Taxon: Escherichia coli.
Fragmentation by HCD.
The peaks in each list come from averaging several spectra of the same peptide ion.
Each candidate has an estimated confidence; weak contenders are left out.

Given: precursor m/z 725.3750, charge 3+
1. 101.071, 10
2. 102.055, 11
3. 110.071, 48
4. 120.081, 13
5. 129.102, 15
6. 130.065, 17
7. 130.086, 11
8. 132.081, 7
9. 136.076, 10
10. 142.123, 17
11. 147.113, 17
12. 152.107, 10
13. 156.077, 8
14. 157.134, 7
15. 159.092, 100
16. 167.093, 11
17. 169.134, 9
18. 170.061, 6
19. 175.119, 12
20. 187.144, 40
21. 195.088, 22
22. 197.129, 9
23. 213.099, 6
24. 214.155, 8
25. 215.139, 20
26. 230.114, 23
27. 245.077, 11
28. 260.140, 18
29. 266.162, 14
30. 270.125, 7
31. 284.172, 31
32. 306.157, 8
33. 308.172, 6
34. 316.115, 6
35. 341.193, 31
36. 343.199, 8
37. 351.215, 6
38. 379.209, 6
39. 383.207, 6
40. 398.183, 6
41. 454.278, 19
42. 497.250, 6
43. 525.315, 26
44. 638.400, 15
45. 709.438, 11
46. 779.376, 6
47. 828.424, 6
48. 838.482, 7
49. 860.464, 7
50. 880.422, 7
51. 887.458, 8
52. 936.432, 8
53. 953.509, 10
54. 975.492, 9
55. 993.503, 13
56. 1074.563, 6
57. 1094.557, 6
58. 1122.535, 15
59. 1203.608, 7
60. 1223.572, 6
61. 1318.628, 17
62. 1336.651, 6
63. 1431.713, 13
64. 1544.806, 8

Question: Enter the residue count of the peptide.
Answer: Length: 19 residues.

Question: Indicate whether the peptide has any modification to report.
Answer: Yes, it has a sodium ion in place of a proton on D8.

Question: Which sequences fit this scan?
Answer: LTWTQLLDEVDEALALGHK and a sodium ion in place of a proton (+21.982 Da), position not fixed by the fragments (confidence 99%)

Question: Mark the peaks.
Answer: 147.113 y(1) +K, 284.172 y(2) +H, 341.193 y(3) +G, 454.278 y(4) +L, 525.315 y(5) +A, 638.400 y(6) +L, 709.438 y(7) +A, 838.482 y(8) +E, 953.509 y(9) +D, 1318.628 y(12) +D[Cation:Na]EV, 1431.713 y(13) +L, 1544.806 y(14) +L, 887.458 y(16)++ +TQ, 215.139 b(2) +LT, 993.503 b(8), 1336.651 b(11) +EVD, 129.102 y(1)-H2O, 130.086 y(1)-NH3, 266.162 y(2)-H2O, 828.424 y(15)-NH3++, 197.129 b(2)-H2O, 383.207 b(3)-H2O, 975.492 b(8)-H2O, 1203.608 b(10)-H2O, 187.144 a(2), 167.093 internal-GH-CO, 195.088 internal-GH, 230.114 internal-TQ, 245.077 internal-DE, 308.172 internal-LGH, 316.115 internal-DEA, 343.199 internal-TQL, 379.209 internal-ALGH, 101.071 immonium Q, 102.055 immonium E, 110.071 immonium H, 159.092 immonium W

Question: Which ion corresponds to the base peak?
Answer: Ion immonium W is the peak at m/z 159.092: the immonium ion of tryptophan.